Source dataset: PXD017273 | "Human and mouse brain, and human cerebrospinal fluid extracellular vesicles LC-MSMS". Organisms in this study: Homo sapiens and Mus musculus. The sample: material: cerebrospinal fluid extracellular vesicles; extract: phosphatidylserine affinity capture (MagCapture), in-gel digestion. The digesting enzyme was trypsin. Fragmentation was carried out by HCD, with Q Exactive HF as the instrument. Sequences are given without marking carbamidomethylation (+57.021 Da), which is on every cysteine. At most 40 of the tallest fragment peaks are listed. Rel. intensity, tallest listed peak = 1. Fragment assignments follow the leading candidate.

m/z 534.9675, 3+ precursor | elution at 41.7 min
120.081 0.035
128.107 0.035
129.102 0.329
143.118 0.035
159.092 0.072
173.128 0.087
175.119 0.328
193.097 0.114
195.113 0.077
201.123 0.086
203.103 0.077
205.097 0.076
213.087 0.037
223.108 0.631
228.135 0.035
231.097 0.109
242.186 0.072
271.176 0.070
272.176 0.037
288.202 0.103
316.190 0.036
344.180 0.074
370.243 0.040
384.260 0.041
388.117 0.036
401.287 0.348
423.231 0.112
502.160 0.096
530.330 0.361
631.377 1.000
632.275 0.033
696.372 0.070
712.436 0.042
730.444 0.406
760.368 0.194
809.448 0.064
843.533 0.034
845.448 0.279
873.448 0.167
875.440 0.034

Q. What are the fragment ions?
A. 175.119: y1 +R, 288.202: y2 +I, 401.287: y3 +L, 530.330: y4 +E, 631.377: y5 +T, 316.190: y5++, 730.444: y6 +V, 843.533: y7 +I, 242.186: b2 +LK, 370.243: b3 +Q, 760.368: b7, 873.448: b8 +I, 271.176: y2-NH3, 384.260: y3-NH3, 712.436: y6-H2O, 809.448: b8-CH4SO, 173.128: internal VT-CO, 201.123: internal VT, 203.103: internal TE-CO, 213.087: internal TE-H2O, 228.135: internal GGI, 231.097: internal TE, 344.180: internal TEL

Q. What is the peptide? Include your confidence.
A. LKQEM[Oxidation]GGIVTELIR, high, 98%

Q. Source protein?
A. CD82 antigen (CD82, P27701, Homo sapiens), residues 113 to 126.

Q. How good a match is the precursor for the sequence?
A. m/z calculated: 534.9676. Resulting error: -0.3 ppm.

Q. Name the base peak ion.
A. The peak at m/z 631.377 comes from y5, that is, the last 5 residues (TELIR), charge 1+.